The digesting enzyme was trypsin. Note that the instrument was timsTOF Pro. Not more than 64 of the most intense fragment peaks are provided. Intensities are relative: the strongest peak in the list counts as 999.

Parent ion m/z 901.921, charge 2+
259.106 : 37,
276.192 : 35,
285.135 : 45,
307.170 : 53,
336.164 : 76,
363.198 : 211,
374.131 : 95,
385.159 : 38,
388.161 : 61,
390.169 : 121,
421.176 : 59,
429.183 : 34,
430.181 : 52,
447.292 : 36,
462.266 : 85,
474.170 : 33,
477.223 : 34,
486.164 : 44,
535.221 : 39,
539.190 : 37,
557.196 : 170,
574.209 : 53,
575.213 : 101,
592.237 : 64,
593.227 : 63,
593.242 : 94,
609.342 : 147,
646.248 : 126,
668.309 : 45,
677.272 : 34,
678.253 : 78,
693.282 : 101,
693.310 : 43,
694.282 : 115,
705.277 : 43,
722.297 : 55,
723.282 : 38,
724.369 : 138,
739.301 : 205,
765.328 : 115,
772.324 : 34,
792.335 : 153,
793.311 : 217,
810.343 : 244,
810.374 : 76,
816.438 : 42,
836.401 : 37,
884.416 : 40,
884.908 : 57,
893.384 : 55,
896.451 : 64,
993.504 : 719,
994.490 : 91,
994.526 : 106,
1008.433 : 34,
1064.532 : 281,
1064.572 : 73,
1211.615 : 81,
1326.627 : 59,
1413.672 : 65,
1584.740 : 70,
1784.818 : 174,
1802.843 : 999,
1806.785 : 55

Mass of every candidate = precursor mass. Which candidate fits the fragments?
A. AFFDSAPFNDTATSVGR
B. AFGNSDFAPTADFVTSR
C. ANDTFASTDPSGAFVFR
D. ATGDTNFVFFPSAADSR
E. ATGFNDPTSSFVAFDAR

Answer: B

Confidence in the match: near certain
Interpreted peaks: 259.106 internal GNS; 363.198 y3; 374.131 internal GNSD; 390.169 b4; 462.266 y4; 575.213 b6-NH3; 592.237 b6; 609.342 y5; 724.369 y6; 739.301 b7; 792.335 b8-H2O; 793.311 b8-NH3; 810.343 b8; 896.451 y8; 993.504 y9; 1008.433 b10; 1064.532 y10; 1211.615 y11; 1326.627 y12; 1413.672 y13; 1584.740 y15; 1802.843 prec